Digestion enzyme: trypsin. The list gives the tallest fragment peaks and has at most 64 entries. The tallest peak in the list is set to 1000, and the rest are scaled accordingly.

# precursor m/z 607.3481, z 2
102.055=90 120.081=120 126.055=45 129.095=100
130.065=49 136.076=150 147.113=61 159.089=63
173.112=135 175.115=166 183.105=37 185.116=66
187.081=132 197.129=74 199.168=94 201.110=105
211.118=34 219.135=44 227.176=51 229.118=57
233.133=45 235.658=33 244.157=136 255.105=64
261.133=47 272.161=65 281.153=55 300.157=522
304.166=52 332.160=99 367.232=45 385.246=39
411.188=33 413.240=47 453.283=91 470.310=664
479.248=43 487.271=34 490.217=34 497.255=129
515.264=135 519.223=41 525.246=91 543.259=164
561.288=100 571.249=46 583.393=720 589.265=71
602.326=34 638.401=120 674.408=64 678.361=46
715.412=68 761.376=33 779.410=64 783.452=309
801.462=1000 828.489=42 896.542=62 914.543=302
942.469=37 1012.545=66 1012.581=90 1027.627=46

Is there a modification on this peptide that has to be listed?
Yes, dioxidation on W5.

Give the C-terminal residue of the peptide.
That is arginine (R).

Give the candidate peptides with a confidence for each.
- ADLLW(+31.99)IPVVR (prob. 0.90)

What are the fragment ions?
internal PV at 197.129, internal LL at 227.176, internal DL at 229.118, a3 at 272.161, b3 at 300.157, internal LW(+31.99)-CO at 304.166, internal LW(+31.99) at 332.160, a4 at 385.246, b4 at 413.240, y4-NH3 at 453.283, y4 at 470.310, y5 at 583.393, y6 at 801.462, y7 at 914.543, y8 at 1027.627

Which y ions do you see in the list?
y4, y5, y6, y7 and y8.

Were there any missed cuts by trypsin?
Count: 0.